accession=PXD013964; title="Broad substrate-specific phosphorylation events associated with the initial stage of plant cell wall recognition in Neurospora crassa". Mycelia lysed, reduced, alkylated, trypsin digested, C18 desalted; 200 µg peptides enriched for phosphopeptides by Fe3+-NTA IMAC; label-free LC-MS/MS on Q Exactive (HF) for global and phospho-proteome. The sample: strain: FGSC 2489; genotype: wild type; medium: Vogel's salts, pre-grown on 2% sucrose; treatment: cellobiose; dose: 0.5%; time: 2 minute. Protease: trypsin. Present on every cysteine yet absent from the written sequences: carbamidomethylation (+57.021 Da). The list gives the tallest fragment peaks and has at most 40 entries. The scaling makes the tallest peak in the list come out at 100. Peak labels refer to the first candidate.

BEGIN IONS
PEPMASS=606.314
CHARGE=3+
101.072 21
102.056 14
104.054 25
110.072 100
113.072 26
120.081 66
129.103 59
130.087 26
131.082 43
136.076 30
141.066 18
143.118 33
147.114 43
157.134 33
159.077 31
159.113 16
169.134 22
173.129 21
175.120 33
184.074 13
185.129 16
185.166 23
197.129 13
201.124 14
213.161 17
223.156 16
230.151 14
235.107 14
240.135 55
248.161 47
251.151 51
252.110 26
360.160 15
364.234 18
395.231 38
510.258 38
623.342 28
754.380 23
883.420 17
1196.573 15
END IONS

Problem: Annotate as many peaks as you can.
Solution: 147.114 is y1 | 248.161 is y2 | 395.231 is y3 | 510.258 is y4 | 623.342 is y5 | 754.380 is y6 | 883.420 is y7 | 1196.573 is y10 | 159.077 is b2 | 129.103 is y1-18 | 130.087 is y1-17 | 141.066 is b2-18 | 240.135 is b3-18 | 131.082 is a2 | 230.151 is a3 | 173.129 is TV-28 internal | 185.166 is VL-28 internal | 201.124 is TV internal | 213.161 is VL internal | 223.156 is LH-28 internal | 251.151 is LH internal | 252.110 is HN internal | 360.160 is MLD internal | 364.234 is LLH internal | 101.072 is imm. Q | 102.056 is imm. E | 104.054 is imm. M | 110.072 is imm. H | 120.081 is imm. F

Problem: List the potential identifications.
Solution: GTVLLHNAQEMLDFTK
Posterior probability: 99%
Close rivals: n/a

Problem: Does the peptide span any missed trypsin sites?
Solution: It has none.

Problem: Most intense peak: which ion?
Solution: The annotation at m/z 110.072 is imm. H, which stands for the immonium ion of histidine.